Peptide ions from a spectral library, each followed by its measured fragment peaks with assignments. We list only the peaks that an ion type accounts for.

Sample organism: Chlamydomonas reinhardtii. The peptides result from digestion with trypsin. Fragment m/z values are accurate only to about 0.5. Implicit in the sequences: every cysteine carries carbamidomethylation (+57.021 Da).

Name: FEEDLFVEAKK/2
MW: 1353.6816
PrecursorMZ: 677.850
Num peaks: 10
249.11 175 a2
277.13 171 b2
475.18 121 y4
574.28 148 y5
668.92 999 p-18^2+
721.38 272 y6
722.46 147 y6 13C
834.40 156 y7
949.44 154 y8
1078.57 288 y9
Assignment confidence: 99%

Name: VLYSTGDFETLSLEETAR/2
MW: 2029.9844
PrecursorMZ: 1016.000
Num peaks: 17
605.25 220 y5
718.40 226 y6 or b7-18
805.49 999 y7
806.44 173 y7 13C
828.49 150 y15^2+
901.05 238 y16-18^2+
909.95 480 y16^2+
918.37 283 y8
957.52 176 y17-18^2+
1148.60 328 y10
1149.65 130 y10 13C
1226.62 214 b11
1295.67 290 y11
1296.71 156 y11 13C
1467.76 296 y13
1468.85 211 y13 13C
1655.82 166 y15
Assignment confidence: 99%

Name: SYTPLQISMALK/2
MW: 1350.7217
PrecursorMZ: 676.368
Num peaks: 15
223.08 77 a2
251.11 51 b2
352.19 107 b3
500.99 237 y9^2+
542.54 281 y10-18^2+
549.36 46 y5
551.54 376 y10^2+
667.56 999 p-18^2+
790.51 40 y7
1000.66 432 y9
1001.62 186 y9 13C
1092.62 30 b10
1101.70 111 y10
1102.69 46 y10 13C
1177.65 62 a11
Assignment confidence: 99%